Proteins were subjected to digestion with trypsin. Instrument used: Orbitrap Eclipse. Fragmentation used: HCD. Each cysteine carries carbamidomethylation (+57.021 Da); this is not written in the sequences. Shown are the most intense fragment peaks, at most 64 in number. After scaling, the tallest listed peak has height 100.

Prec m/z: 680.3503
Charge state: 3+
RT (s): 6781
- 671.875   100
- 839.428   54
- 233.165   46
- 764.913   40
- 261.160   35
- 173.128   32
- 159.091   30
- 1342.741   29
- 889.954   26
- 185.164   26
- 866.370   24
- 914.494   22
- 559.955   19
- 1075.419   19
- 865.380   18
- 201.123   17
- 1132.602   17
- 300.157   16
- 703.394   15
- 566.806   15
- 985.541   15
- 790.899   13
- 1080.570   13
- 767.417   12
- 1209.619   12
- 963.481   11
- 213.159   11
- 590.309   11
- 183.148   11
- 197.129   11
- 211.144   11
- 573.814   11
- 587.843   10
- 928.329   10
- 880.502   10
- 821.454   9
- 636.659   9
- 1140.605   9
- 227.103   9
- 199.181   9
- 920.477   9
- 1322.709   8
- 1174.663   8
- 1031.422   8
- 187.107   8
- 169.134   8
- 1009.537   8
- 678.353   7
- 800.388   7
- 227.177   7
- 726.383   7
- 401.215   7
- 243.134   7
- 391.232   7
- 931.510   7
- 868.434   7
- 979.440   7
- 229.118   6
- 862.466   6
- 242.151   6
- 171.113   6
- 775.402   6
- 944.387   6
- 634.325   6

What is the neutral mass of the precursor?
That works out to 2038.029 Da: (m/z − 1.00728) × 3.

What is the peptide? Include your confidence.
IFTPEELEAEIGRYPFK, 99%

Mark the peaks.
[(233.17, "a2"), (261.16, "b2"), (300.16, "EIG internal"), (391.23, "y3"), (559.96, "y14³⁺"), (726.38, "y12²⁺"), (767.42, "y6"), (790.90, "y13²⁺"), (839.43, "y14²⁺"), (880.50, "y7"), (889.95, "y15²⁺"), (963.48, "y16²⁺"), (1009.54, "y8"), (1080.57, "y9"), (1209.62, "y10"), (1322.71, "y11")]
Probably co-isolated: VLGELWPLFGGQLTKPER [z=3] - b2 213.16, y3 401.22, y9 985.54, y10 1132.60, y12 1342.74